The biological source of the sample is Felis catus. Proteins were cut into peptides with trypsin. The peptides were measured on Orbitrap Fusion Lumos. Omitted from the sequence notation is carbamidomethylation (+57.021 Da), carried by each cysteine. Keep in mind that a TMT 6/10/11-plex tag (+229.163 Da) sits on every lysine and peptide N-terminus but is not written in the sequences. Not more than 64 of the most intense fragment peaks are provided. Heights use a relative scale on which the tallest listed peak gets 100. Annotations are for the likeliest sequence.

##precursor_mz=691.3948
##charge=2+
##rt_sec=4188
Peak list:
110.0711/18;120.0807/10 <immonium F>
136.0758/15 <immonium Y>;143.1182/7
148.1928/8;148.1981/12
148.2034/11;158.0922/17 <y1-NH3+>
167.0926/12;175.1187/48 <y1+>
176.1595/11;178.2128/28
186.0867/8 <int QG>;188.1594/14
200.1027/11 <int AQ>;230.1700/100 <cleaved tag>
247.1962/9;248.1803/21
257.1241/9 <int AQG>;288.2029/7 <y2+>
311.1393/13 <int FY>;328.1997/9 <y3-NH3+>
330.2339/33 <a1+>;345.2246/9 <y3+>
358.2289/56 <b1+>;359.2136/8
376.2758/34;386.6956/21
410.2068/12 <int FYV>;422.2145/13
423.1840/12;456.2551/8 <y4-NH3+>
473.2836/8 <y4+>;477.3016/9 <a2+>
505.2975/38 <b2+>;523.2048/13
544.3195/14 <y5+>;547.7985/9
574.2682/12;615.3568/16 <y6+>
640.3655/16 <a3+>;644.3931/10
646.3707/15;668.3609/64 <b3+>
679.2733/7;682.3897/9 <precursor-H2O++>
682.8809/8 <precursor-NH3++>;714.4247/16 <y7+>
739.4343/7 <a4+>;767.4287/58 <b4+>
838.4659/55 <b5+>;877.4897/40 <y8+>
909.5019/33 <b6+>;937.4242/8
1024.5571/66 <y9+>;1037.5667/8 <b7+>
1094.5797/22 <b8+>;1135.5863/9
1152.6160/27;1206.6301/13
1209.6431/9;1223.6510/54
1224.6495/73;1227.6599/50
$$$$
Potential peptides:
  QFYVAAQGIR - firm
PTMs: only the fixed ones | Elemental formula: C61[13C]4H101N16[15N]O16 | Theoretical neutral mass: 1380.7717 Da | Precursor error: +2.4 ppm | Explained intensity: 61%